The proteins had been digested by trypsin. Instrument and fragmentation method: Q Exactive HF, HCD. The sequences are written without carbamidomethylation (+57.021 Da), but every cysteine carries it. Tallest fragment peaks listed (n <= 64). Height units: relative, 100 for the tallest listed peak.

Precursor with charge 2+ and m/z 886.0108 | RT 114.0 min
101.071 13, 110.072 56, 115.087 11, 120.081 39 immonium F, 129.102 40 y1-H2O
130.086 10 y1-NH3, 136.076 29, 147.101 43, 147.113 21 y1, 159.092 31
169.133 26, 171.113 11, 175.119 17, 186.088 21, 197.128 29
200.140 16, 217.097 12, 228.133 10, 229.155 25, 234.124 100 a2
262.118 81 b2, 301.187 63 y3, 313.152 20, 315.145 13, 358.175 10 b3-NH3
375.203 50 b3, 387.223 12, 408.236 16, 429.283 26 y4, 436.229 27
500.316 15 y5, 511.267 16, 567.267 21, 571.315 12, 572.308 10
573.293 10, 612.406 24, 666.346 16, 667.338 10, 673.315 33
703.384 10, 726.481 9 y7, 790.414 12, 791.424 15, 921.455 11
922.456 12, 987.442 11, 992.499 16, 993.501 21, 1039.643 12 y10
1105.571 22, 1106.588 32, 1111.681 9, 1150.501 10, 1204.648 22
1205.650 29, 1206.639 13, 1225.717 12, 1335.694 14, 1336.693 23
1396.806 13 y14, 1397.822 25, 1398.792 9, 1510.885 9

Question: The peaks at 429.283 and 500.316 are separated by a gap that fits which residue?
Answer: Spacing 71.033 -> alanine (A), residue mass 71.037.

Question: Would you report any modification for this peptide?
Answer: Modifications to report: none.

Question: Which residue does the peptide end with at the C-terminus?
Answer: Lysine (K)

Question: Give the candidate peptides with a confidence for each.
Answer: NFITANAVDVILAKPGK (0.99)

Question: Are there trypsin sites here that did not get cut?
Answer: No site was missed.

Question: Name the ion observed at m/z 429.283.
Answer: The m/z 429.283 peak is y4, meaning the last 4 residues (KPGK), charge 1+.